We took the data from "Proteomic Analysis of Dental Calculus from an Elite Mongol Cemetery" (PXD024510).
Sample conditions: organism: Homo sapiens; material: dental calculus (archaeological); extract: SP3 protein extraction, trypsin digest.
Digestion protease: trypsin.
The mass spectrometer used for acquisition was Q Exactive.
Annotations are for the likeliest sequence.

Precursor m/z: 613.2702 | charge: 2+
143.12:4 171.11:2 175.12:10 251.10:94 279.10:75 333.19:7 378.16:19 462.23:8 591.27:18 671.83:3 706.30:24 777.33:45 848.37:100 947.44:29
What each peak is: int(VA-CO) at 143.12, int(VA) at 171.11, y1 at 175.12, a2 at 251.10, b2 at 279.10, y3 at 333.19, b3 at 378.16, y4 at 462.23, y5 at 591.27, y6 at 706.30, y7 at 777.33, y8 at 848.37, y9 at 947.44
Match: DYVAADEEGTR
Conf.: high, 99%
Chemical formula: C50H76N14O22 | Calculated mass: 1224.5259 Da | Error: -0.0 ppm | Explained intensity: 99% | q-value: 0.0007 | Order taken from the database: D1-Y2, G9-T10